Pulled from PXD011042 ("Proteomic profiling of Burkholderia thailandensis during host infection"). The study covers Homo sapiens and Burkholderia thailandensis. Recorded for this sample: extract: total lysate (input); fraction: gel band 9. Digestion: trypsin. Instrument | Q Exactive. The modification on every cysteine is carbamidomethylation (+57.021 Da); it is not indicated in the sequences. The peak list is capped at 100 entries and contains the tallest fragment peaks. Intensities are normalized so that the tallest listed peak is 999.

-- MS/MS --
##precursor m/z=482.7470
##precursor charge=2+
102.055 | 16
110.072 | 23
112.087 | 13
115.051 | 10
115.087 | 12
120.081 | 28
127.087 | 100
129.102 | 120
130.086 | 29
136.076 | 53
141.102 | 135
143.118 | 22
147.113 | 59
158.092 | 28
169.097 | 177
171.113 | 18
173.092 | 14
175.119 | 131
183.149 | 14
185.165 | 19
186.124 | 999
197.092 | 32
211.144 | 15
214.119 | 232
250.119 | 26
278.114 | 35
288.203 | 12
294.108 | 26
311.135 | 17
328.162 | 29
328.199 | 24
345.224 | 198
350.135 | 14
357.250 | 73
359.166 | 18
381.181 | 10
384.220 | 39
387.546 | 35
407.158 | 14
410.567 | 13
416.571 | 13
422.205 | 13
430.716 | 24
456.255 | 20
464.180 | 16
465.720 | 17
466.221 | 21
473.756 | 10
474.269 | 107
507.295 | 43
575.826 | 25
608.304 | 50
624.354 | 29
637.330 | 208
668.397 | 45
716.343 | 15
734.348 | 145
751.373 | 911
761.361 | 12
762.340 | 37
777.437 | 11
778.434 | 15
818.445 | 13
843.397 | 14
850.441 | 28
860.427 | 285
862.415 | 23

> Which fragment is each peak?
{"175.12": "y1 +R", "288.20": "y2 +I", "345.22": "y3 +G", "474.27": "y4 +E", "637.33": "y5 +Y", "751.37": "y6 +N", "850.44": "y7 +V", "214.12": "b2 +NV", "328.16": "b3 +N", "158.09": "y1-NH3", "328.20": "y3-NH3", "456.26": "y4-H2O", "734.35": "y6-NH3", "197.09": "b2-NH3", "311.14": "b3-NH3", "186.12": "a2", "143.12": "int. GI-CO", "171.11": "int. GI", "250.12": "int. NY-CO", "278.11": "int. NY", "350.14": "int. YEG", "407.16": "int. NYE", "464.18": "int. NYEG", "102.06": "E immonium", "112.09": "R-NH3 immonium", "136.08": "Y immonium"}

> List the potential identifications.
1. NVNYEGIR (confident, 99%)

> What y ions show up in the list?
y1, y2, y3, y4, y5, y6 and y7.

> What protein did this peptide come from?
CNP1-like family protein (C7S16_2206, A0AAW9D0C6, Burkholderia thailandensis), residues 103 to 110.

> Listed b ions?
b2 and b3.

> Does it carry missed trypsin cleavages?
None were missed.